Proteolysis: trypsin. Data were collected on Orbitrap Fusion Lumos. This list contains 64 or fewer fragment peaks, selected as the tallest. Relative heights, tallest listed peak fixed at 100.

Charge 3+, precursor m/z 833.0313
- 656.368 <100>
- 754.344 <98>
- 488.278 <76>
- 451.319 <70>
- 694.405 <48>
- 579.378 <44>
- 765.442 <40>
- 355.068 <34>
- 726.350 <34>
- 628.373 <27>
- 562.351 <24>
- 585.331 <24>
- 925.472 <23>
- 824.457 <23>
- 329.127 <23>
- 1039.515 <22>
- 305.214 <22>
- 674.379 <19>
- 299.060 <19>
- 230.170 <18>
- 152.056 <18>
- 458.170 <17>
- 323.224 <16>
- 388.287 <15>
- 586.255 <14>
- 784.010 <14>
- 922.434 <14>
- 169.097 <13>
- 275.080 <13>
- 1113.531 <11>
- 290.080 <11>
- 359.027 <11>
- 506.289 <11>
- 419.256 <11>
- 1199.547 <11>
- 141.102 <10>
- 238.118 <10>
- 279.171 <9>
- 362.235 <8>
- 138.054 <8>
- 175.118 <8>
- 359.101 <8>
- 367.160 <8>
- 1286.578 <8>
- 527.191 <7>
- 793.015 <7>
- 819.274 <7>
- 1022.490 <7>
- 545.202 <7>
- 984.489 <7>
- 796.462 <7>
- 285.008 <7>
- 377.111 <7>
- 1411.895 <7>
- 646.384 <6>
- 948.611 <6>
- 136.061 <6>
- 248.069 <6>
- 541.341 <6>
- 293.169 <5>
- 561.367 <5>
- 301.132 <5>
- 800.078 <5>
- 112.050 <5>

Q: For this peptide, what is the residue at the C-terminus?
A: Lysine, symbol K.

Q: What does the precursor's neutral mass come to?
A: In daltons, 2496.072, from (m/z − 1.00728) × 3.

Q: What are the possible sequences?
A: (tmtpro)-GGS(ph)PAPAC(cam)ESC(cam)NC(cam)ADQK(tmtpro), 0.99

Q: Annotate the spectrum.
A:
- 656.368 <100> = b5-H3PO4
- 754.344 <98> = b5
- 488.278 <76> = b3-H3PO4
- 451.319 <70> = y1
- 694.405 <48> = y3
- 579.378 <44> = y2
- 765.442 <40> = y4
- 355.068 <34> = unassigned
- 726.350 <34> = a5
- 628.373 <27> = unassigned
- 562.351 <24> = y2-NH3
- 585.331 <24> = b4-H3PO4
- 925.472 <23> = y5
- 824.457 <23> = b7-H3PO4
- 329.127 <23> = PAC(cam) internal
- 1039.515 <22> = y6
- 305.214 <22> = cleaved tag
- 674.379 <19> = unassigned
- 299.060 <19> = unassigned
- 230.170 <18> = unassigned
- 152.056 <18> = unassigned
- 458.170 <17> = PAC(cam)E internal
- 323.224 <16> = unassigned
- 388.287 <15> = unassigned
- 586.255 <14> = b3
- 784.010 <14> = unassigned
- 922.434 <14> = b7
- 169.097 <13> = PA internal
- 275.080 <13> = C(cam)N internal
- 1113.531 <11> = b9-H3PO4
- 290.080 <11> = C(cam)E internal
- 359.027 <11> = unassigned
- 506.289 <11> = unassigned
- 419.256 <11> = b2
- 1199.547 <11> = y7
- 141.102 <10> = PA-CO internal
- 238.118 <10> = unassigned
- 279.171 <9> = unassigned
- 362.235 <8> = b1
- 138.054 <8> = unassigned
- 175.118 <8> = unassigned
- 359.101 <8> = C(cam)ES-H2O internal
- 367.160 <8> = unassigned
- 1286.578 <8> = y8
- 527.191 <7> = unassigned
- 793.015 <7> = unassigned
- 819.274 <7> = unassigned
- 1022.490 <7> = y6-NH3
- 545.202 <7> = PAC(cam)ES internal
- 984.489 <7> = b8-H3PO4
- 796.462 <7> = unassigned
- 285.008 <7> = unassigned
- 377.111 <7> = C(cam)ES internal
- 1411.895 <7> = unassigned
- 646.384 <6> = unassigned
- 948.611 <6> = unassigned
- 136.061 <6> = unassigned
- 248.069 <6> = SC(cam) internal
- 541.341 <6> = unassigned
- 293.169 <5> = unassigned
- 561.367 <5> = y2-H2O
- 301.132 <5> = unassigned
- 800.078 <5> = unassigned
- 112.050 <5> = unassigned

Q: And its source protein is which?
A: 2-(3-amino-3-carboxypropyl)histidine synthase subunit 1 (Dph1, Q5NCQ5), residues 416 to 432.

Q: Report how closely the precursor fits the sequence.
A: m/z calculated: 833.0316. Resulting error: -0.4 ppm.

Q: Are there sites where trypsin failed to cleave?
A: None.

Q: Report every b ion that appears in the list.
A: b1, b2, b3, b5 and b7.